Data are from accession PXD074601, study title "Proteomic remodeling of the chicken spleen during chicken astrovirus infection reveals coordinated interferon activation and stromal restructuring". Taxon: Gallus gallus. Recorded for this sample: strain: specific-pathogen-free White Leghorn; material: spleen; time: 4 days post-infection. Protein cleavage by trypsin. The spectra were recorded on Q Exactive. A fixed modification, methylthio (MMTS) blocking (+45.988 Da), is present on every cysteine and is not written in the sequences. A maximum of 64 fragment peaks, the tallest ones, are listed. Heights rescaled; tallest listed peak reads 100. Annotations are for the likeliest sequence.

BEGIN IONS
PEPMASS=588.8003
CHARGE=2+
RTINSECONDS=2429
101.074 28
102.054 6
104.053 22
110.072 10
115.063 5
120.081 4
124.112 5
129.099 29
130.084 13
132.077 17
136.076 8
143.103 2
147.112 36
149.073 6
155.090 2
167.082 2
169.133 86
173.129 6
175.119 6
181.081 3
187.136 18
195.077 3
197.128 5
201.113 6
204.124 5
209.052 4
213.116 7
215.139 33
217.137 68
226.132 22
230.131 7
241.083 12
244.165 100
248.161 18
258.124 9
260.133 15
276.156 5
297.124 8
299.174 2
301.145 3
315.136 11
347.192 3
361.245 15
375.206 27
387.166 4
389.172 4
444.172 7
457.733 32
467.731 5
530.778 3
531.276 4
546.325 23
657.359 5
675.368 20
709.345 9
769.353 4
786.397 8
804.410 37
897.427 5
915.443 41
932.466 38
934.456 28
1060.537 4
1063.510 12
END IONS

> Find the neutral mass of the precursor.
The neutral mass is 1175.586 Da, from (m/z − 1.00728) × 2.

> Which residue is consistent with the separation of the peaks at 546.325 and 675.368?
The observed gap, 129.043, agrees with the residue mass of glutamate (E), 129.043.

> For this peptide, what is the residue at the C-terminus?
It is lysine (K).

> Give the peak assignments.
147.112 -> y1 | 248.161 -> y2 | 361.245 -> y3 | 546.325 -> y5 | 675.368 -> y6 | 804.410 -> y7 | 932.466 -> y8 | 1063.510 -> y9 | 130.084 -> y1-NH3 | 657.359 -> y6-H2O | 786.397 -> y7-H2O | 915.443 -> y8-NH3 | 457.733 -> y8-H2O++ | 217.137 -> a2 | 444.172 -> int QEEG | 102.054 -> E immonium | 104.053 -> M immonium

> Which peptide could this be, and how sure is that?
LMQEEGQLTK, 0.99

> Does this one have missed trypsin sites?
No, none.

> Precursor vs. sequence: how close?
The computed m/z is 588.8001; the error is therefore +0.4 ppm.